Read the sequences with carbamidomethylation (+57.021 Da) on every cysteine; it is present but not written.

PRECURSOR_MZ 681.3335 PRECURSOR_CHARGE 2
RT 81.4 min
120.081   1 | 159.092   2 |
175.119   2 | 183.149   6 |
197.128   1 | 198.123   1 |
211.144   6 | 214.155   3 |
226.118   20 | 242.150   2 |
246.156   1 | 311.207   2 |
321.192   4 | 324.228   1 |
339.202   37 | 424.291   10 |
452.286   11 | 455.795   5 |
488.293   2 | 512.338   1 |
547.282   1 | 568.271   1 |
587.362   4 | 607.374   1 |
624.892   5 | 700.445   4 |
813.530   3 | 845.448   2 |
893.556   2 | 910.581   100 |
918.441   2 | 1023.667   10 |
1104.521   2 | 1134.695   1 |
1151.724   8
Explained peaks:
159.092  imm W
175.119  y1+
246.156  y2+
918.441  y8+
1104.521  y9+
Sequence: TGVWGSNWVEAR 90%
Elemental formula: C61H88N18O18
Theoretical neutral mass: 1360.6524 Da
Precursor error: +0.0 ppm
Organism: Phaffia rhodozyma
Measured neutral mass: 1360.652 Da
Order not shown by the fragments: T1-V3, G5-E10

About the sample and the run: The biological material was derived from Phaffia rhodozyma. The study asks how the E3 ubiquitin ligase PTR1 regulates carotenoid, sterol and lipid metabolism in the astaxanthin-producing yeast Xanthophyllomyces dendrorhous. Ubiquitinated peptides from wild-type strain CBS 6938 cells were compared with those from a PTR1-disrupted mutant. Sample conditions: strain: CBS 6938; genotype: wild type; material: cells; time: 12 h culture; extract: K-ε-GG ubiquitin remnant peptide enrichment. The enzyme used for digestion was trypsin. Acquired on Q Exactive HF-X with HCD.